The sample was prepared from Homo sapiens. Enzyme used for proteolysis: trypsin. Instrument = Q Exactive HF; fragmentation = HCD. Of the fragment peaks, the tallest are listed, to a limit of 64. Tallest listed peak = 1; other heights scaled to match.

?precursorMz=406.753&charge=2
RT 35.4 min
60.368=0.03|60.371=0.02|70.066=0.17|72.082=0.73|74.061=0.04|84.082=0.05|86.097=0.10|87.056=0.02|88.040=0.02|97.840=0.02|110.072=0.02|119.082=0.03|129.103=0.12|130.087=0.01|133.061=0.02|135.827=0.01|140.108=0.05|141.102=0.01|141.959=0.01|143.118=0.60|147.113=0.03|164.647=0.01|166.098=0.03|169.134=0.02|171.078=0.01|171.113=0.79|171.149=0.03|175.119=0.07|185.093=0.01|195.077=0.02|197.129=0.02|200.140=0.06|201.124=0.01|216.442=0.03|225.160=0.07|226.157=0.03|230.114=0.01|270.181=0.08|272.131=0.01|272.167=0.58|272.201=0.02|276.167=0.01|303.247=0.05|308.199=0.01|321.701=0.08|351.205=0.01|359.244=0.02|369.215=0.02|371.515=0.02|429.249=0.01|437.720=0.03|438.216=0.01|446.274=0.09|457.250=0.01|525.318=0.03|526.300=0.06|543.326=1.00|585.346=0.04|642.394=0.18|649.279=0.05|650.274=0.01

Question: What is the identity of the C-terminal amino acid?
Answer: R (arginine).

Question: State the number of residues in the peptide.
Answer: 7 amino acid residues.

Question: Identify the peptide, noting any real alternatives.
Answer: AVVPSK(prop)R - high

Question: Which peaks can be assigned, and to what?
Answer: 70.066 is Imm-P | 72.082 is Imm-V | 143.118 is a2 | 169.134 is int(VP-CO) | 171.113 is b2 | 175.119 is y1 | 185.093 is int(PS) | 197.129 is int(VP) | 270.181 is b3 | 272.167 is y4²⁺ | 321.701 is y5²⁺ | 351.205 is int(PSK(prop)-H2O) | 359.244 is y2 | 369.215 is int(PSK(prop)) | 429.249 is y3-NH3 | 446.274 is y3 | 525.318 is y4-H2O | 526.300 is y4-NH3 | 543.326 is y4 | 642.394 is y5